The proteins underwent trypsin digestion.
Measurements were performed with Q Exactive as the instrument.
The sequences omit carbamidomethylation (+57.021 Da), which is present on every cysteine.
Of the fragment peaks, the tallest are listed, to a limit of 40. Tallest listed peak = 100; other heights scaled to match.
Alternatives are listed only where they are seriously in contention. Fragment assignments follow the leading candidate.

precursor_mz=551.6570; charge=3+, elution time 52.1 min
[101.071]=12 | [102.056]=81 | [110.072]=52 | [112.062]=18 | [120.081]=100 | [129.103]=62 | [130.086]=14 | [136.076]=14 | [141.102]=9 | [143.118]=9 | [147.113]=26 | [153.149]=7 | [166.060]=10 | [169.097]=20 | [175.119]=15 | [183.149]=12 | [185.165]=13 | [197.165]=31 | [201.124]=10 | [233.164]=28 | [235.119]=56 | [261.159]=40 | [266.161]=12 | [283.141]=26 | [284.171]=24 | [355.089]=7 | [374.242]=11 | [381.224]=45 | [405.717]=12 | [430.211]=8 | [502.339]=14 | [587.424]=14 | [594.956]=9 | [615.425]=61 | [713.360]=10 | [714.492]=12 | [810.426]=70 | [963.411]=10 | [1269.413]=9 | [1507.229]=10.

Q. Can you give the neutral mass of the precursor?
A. The expression (m/z − 1.00728) × 3 evaluates to 1651.949 Da.

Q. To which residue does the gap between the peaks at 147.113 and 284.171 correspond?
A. The separation is 137.058, consistent with histidine (H) at residue mass 137.059.

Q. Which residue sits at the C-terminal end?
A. It is lysine (K).

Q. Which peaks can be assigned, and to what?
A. 102.056 (imm E), 110.072 (imm H), 120.081 (imm F), 129.103 (y1-H2O), 130.086 (y1-NH3), 141.102 (int. PA-CO), 147.113 (y1), 169.097 (int. PA), 233.164 (int. LF-CO), 235.119 (int. PH), 261.159 (int. LF), 266.161 (y2-H2O), 283.141 (int. PAN), 284.171 (y2), 374.242 (int. LFL), 381.224 (y3), 405.717 (y7^2), 430.211 (int. PANF), 502.339 (b4), 587.424 (a5), 615.425 (b5), 714.492 (b6), 810.426 (y7)

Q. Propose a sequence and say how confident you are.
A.
1. KLFLLVEPANFPHK (0.99)

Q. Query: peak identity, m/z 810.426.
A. The m/z 810.426 peak is y7, meaning the last 7 residues (PANFPHK), charge 1+.